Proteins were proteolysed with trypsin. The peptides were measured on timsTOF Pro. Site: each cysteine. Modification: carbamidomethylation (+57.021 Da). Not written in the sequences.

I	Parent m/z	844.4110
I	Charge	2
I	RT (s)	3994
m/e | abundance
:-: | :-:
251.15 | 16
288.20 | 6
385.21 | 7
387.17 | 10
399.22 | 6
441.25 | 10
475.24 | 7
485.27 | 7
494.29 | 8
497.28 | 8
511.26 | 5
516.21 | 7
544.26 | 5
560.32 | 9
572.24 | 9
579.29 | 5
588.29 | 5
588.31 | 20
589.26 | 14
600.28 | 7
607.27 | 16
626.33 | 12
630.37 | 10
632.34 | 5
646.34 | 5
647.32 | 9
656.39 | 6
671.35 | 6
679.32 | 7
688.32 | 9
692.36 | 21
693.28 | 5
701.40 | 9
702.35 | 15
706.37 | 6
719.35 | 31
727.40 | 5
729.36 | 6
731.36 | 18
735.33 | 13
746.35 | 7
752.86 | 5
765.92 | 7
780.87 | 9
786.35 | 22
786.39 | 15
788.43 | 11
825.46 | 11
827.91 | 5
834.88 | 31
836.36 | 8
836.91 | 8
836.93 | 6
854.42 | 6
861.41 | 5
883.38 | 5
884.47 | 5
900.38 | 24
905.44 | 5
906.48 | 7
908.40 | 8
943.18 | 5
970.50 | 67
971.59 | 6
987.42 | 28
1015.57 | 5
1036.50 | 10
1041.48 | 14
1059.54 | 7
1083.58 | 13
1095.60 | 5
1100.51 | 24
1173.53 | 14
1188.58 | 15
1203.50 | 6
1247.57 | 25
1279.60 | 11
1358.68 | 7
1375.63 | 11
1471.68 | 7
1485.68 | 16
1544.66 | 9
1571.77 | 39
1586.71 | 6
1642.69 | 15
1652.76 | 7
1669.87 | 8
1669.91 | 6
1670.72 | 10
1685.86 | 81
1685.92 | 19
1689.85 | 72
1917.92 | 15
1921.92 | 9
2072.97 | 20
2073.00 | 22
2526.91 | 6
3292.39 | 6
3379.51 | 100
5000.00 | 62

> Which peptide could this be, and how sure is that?
IAQQFLSNADDYFR
Estimated probability: 99%
Close rivals: nothing close

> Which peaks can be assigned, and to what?
441.25 is b4+, 560.32 is a5+, 588.31 is b5+, 600.28 is y4+, 679.32 is y11-H2O++, 688.32 is y11++, 701.40 is b6+, 786.35 is y6+, 788.43 is b7+, 884.47 is b8-H2O+, 900.38 is y7+, 987.42 is y8+, 1100.51 is y9+, 1247.57 is y10+, 1375.63 is y11+, 1485.68 is y12-H2O+

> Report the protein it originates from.
Biogenesis of lysosome-related organelles complex 1 subunit 2 (XAT740_LOCUS14647, A0A814IU57, Adineta ricciae), residues 29 to 42.

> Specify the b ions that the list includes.
b4, b5, b6 and b7.